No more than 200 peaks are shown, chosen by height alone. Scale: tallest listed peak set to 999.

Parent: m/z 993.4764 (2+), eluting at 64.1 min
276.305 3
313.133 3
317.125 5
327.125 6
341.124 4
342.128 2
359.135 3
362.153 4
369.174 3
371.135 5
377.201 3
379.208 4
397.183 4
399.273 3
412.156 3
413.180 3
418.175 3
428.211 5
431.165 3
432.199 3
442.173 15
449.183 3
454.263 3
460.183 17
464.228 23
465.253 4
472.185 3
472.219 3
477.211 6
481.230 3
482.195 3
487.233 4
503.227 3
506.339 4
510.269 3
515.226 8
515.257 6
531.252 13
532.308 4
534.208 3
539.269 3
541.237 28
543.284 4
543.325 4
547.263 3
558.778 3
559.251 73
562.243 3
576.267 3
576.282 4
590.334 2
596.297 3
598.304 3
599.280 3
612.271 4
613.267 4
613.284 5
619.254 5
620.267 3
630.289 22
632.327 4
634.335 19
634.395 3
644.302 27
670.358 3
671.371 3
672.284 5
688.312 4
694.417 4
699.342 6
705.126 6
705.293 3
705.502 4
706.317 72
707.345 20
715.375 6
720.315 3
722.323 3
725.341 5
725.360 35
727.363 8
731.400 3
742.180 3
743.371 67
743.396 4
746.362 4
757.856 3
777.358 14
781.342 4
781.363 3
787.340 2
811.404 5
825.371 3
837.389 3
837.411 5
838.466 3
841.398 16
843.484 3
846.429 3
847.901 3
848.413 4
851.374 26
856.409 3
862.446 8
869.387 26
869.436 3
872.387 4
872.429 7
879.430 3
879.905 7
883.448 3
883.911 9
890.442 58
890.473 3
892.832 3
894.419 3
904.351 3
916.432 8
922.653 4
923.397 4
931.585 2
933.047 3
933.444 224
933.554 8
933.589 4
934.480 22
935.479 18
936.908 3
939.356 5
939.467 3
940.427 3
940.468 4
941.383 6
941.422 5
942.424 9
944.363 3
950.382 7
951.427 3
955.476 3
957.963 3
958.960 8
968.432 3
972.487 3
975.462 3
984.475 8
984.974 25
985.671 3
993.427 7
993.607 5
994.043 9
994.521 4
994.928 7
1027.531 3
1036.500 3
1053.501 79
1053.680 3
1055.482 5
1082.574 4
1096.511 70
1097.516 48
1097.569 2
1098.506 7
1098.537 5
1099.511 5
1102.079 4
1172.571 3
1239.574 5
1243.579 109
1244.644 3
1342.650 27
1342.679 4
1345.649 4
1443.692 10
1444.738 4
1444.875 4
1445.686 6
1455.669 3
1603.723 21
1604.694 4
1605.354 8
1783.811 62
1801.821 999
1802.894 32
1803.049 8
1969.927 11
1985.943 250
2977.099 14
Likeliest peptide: AIPTC(cam)TVFYPSDAVSTEK
Reliability: fairly confident, 90%
Alternatives: none
Calculated mass: 1984.9452 Da | Precursor mass error: -3.5 ppm | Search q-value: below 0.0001 | Stretches of unproven order: P3-T4, P10-D12, A13-V14, T16-K18
Assignments:
| m/z | ion |
|---|---|
| 377.201 | y3 |
| 464.228 | y4 |
| 634.335 | y6 |
| 933.444 | y9 |
| 1096.511 | y10 |
| 1243.579 | y11 |
| 1342.650 | y12 |
| 1443.692 | y13 |
| 1603.723 | y14 |
| 1801.821 | y16 |
| 957.963 | y17^2 |
| 644.302 | b6 |
| 743.371 | b7 |
| 890.442 | b8 |
| 1053.501 | b9 |
| 916.432 | y9-17 |
| 613.284 | y11-18^2 |
| 1783.811 | y16-18 |
| 725.360 | b7-18 |
| 872.429 | b8-18 |
| 715.375 | a7 |
| 862.446 | a8 |
| 984.475 | p-18^2 |
| 1985.943 | p |
| 341.124 | int PTC(cam)-18 |
| 359.135 | int PTC(cam) |
| 460.183 | int PTC(cam)T |
| 472.219 | int IPTC(cam) |
| 559.251 | int PTC(cam)TV |
| 706.317 | int PTC(cam)TVF |
| 1097.516 | y10 isotope |

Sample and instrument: Cleaved with trypsin. The mass spectrometer was timsTOF Pro.